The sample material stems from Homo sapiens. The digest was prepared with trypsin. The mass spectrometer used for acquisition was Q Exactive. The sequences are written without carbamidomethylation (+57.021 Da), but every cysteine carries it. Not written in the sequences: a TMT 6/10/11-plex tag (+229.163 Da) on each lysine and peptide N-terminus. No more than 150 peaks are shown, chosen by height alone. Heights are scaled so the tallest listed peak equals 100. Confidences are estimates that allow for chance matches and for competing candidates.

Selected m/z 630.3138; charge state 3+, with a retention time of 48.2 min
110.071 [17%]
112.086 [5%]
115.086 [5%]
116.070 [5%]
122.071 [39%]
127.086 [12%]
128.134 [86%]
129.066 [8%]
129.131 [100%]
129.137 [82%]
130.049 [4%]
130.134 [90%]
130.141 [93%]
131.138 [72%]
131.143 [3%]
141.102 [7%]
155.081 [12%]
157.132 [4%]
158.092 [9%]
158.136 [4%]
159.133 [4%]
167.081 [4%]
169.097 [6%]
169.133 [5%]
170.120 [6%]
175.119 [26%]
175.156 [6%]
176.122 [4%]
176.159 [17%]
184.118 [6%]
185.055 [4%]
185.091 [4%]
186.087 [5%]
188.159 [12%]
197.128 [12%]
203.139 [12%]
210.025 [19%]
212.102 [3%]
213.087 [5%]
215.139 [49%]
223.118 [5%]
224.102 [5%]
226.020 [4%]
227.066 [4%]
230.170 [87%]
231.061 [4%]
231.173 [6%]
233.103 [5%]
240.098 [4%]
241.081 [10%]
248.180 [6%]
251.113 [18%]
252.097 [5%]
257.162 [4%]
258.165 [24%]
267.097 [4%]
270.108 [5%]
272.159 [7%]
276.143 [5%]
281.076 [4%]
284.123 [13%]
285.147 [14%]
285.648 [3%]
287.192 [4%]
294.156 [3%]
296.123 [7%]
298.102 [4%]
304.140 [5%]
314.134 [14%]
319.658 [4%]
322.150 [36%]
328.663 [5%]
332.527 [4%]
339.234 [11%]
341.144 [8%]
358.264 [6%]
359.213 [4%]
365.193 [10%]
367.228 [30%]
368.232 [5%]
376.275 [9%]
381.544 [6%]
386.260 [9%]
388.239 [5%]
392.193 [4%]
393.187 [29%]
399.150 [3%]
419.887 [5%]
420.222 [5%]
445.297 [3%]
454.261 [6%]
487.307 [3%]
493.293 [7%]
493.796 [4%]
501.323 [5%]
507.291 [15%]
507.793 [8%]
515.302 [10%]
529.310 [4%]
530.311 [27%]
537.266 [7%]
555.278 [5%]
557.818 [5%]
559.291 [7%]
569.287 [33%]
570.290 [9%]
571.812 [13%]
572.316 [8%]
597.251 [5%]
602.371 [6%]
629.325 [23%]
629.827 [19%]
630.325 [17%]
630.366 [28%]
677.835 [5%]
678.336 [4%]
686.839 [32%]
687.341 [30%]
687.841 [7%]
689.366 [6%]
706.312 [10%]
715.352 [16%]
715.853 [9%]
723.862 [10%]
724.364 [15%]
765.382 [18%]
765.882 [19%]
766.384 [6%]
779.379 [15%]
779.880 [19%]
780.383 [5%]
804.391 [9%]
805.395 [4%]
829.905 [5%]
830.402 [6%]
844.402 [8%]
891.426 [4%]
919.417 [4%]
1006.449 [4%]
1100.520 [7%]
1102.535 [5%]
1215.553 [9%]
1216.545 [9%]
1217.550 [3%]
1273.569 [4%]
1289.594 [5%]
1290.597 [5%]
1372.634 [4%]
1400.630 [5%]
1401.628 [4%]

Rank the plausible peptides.
HSDSKEDDGQEIA 99%

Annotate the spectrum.
203.139 = y2, 367.228 = b1, 184.118 = b1^2, 454.261 = b2, 569.287 = b3, 285.147 = b3^2, 328.663 = b4^2, 507.291 = b5^2, 571.812 = b6^2, 686.839 = b8^2, 715.352 = b9^2, 779.379 = b10^2, 276.143 = b3-18^2, 319.658 = b4-18^2, 677.835 = b8-18^2, 339.234 = a1, 689.366 = int DSKE, 110.071 = imm H, 230.170 = whole tag, 128.134 = tag reporter, 129.131 = tag reporter, 129.137 = tag reporter, 130.134 = tag reporter, 130.141 = tag reporter, 131.138 = tag reporter, 131.143 = tag reporter, 231.173 = whole tag isotope, 285.648 = b3^2 isotope, 368.232 = b1 isotope, 507.793 = b5^2 isotope, 570.290 = b3 isotope, 572.316 = b6^2 isotope, 678.336 = b8-18^2 isotope, 687.341 = b8^2 isotope, 687.841 = b8^2 2nd isotope, 715.853 = b9^2 isotope, 779.880 = b10^2 isotope, 780.383 = b10^2 2nd isotope

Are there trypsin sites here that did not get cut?
1, on the C-terminal side of K5.

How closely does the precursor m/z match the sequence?
Error in ppm: -1.1 (calculated m/z 630.3145).